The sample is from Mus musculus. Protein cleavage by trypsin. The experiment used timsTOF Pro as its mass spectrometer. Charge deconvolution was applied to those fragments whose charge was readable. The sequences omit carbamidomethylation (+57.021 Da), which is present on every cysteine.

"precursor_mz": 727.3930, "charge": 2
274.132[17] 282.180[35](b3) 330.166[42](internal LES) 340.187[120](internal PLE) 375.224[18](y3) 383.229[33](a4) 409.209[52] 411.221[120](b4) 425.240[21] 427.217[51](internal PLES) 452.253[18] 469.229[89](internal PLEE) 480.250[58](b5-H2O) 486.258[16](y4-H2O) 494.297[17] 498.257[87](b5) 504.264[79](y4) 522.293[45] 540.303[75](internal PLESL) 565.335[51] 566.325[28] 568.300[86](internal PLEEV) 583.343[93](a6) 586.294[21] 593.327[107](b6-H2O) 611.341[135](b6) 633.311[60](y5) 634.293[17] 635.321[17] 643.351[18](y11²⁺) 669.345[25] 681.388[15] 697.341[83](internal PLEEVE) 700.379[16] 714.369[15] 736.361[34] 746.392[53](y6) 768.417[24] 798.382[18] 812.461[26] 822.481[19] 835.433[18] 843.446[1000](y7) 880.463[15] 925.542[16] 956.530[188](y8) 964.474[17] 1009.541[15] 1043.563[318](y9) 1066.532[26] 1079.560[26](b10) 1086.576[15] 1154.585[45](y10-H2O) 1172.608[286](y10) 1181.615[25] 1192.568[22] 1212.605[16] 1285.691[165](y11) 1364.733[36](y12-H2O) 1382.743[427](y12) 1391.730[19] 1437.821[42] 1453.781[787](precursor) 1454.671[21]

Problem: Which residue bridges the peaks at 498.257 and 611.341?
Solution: The separation is 113.084, consistent with leucine or isoleucine (L/I) at residue mass 113.084.

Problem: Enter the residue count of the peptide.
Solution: A total of 13 residues.

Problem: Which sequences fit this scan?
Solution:
#1 APLESLPLEEVEK [very high]